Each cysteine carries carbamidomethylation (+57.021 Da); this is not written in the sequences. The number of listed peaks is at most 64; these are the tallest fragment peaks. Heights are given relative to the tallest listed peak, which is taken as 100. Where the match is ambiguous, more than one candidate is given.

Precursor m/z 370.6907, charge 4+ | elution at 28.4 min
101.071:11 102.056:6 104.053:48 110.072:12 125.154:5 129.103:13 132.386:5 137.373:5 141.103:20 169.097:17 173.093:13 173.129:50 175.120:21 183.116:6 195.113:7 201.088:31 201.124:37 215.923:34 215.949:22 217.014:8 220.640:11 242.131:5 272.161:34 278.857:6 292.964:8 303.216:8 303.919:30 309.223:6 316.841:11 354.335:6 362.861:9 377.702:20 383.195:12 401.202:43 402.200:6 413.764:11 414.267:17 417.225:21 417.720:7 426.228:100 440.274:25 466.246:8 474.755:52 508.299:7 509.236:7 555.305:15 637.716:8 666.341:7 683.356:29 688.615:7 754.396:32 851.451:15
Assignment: TVAEMPPAQDHKR (0.99)
Formula: C62H102N20O20S; Precursor mass error: +2.5 ppm; Intensity explained: 77%; Backbone bonds with an ion: 11 of 12; Protein match: Trifunctional purine biosynthetic protein adenosine-3 (Gart, Q64737); Residues: 208-220; Taxon: Mus musculus; Observed mass: 1478.734 Da
Fragment annotation:
101.071 11 Q immonium
102.056 6 E immonium
104.053 48 M immonium
110.072 12 H immonium
125.154 5 none
129.103 13 none
132.386 5 none
137.373 5 none
141.103 20 int(PA-CO)
169.097 17 int(PA)
173.093 13 int(AE-CO)
173.129 50 a2
175.120 21 y1
183.116 6 b2-H2O
195.113 7 int(PP)
201.088 31 int(AE)
201.124 37 b2
215.923 34 none
215.949 22 none
217.014 8 none
220.640 11 y3^2+
242.131 5 none
272.161 34 b3
278.857 6 none
292.964 8 none
303.216 8 y2
303.919 30 none
309.223 6 none
316.841 11 y8^3+
354.335 6 none
362.861 9 none
377.702 20 y6^2+
383.195 12 b4-H2O
401.202 43 b4
402.200 6 none
413.764 11 none
414.267 17 none
417.225 21 y7-H2O^2+
417.720 7 y7-NH3^2+
426.228 100 y7^2+
440.274 25 y3
466.246 8 y8-NH3^2+
474.755 52 y8^2+
508.299 7 none
509.236 7 int(PPAQD)
555.305 15 y4
637.716 8 none
666.341 7 y5-NH3
683.356 29 y5
688.615 7 none
754.396 32 y6
851.451 15 y7

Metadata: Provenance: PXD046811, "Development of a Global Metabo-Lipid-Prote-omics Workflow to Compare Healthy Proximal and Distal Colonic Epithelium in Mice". The sample originates from Mus musculus. The sample: genotype: wild type; health: healthy. Protease for the digest: trypsin. Instrument = Q Exactive HF-X; fragmentation = HCD.